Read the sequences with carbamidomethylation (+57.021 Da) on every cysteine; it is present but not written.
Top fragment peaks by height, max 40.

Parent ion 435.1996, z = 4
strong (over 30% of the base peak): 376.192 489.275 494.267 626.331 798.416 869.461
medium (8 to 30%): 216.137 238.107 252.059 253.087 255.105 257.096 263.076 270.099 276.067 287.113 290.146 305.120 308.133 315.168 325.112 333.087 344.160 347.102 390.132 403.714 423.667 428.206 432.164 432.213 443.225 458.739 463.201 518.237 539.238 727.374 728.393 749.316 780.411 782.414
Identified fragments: 376.192 -> y3 +SNR, 489.275 -> y4 +I, 626.331 -> y5 +H, 727.374 -> y6 +T, 798.416 -> y7 +A, 869.461 -> y8 +A, 347.102 -> b3 +ACD, 780.411 -> y7-H2O, 333.087 -> internal-CDG
Plausible peptides:
#1 ACDGNVDHAATHISNR (prob. 90%)
PTMs: only the fixed ones; Elemental formula: C68H108N26O26S; Mass error: +2.5 ppm; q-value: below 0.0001; Protein: NEDD8 ultimate buster 1 (Nub1, P54729); Observed mass: 1736.769 Da

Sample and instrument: Species sampled: Mus musculus. Recorded for this sample: material: spleen macrophages; health: beta-thalassemia; genotype: Hbbth3/+ (heterozygous beta1/beta2 globin deletion). Proteins were subjected to digestion with trypsin. MS used: timsTOF Pro 2.